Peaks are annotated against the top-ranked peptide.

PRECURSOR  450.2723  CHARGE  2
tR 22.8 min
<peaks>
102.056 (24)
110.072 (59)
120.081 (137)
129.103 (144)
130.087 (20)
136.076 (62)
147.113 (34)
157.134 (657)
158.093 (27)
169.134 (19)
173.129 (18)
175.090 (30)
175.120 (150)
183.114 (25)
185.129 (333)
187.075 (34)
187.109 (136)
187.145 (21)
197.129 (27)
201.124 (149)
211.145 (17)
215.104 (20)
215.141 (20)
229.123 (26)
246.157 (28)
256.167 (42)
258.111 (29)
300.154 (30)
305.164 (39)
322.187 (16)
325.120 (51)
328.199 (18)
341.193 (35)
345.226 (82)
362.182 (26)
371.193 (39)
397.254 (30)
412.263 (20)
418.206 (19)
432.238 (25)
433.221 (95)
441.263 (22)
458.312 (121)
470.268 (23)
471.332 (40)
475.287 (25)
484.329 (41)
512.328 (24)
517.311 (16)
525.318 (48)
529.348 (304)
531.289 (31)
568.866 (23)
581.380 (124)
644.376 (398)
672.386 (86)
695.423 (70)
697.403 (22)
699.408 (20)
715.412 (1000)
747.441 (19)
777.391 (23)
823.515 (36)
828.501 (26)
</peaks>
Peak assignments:
715.412	y7
157.134	a2
644.376	y6
185.129	b2
529.348	y5
175.120	y1
458.312	y4
345.226	y3
256.167	b3
371.193	b4
300.154	LAD internal
258.111	ADA internal
246.157	y2
158.093	y1-NH3
828.501	y8
441.263	p-H2O++
697.403	y7-H2O
328.199	y3-NH3
Call: ALADALVAR
Estimated probability: 99%
Next best: -
PTMs: none | Molecular formula: C39H70N12O12 | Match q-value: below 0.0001 | Protein: NAD-dependent epimerase/dehydratase (DVU_2932, Q727C3) | Location: 15-23 | Residues whose order the peaks leave open: none
Apparently also in the isolation window: DVLTVKNPPLVR, 3+, precursor 450.94. Ions: b2 215.104, y4 484.329, y5 581.380, y6 695.423, y7 823.515

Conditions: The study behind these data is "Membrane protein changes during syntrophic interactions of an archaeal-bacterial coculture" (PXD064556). The study's record names Nitratidesulfovibrio vulgaris str. Hildenborough and Methanococcus maripaludis S2. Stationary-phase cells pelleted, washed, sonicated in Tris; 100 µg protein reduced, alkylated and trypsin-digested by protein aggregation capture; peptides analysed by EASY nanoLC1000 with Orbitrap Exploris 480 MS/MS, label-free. Sample conditions: material: whole cells; medium: CCMA medium, anaerobic, 37 °C; time: stationary phase. The proteins had been digested by trypsin. Data were collected with HCD fragmentation on Orbitrap Exploris 480.